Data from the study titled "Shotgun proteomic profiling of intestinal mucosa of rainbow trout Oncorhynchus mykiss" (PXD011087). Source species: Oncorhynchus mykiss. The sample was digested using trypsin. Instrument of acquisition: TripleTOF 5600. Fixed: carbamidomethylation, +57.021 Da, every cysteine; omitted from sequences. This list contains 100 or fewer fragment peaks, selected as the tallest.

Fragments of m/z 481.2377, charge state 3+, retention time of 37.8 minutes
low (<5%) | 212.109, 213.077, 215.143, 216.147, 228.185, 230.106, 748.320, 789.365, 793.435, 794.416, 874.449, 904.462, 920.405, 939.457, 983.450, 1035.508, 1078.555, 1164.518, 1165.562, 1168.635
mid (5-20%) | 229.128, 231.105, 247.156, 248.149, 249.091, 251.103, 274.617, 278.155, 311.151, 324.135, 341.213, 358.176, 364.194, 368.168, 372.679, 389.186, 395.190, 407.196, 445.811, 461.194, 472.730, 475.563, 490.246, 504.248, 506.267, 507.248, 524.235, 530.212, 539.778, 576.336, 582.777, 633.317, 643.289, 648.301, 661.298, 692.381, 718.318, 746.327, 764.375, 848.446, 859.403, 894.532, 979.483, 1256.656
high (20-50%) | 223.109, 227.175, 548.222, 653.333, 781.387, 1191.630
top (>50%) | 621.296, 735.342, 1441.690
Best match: GHEHSIQFVEMK (confidence 90%)
Mods: none
Monoisotopic mass: 1440.6820 Da
Share of listed intensity explained: 37%
Bonds covered: 9 of 11
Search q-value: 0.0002
Measured neutral mass: 1440.691 Da
Peak labels:
274.617	b5++
278.155	y2
324.135	b3
389.186	y3-H2O
395.190	b7++
407.196	y3
461.194	b4
475.563	precursor-NH3+++
504.248	int. QFVE
506.267	y4
530.212	b5-H2O
548.222	b5
582.777	b10++
633.317	a6
643.289	b6-H2O
648.301	b11++
653.333	y5
661.298	b6
764.375	y6-NH3
781.387	y6
789.365	b7
1035.508	b9
1441.690	precursor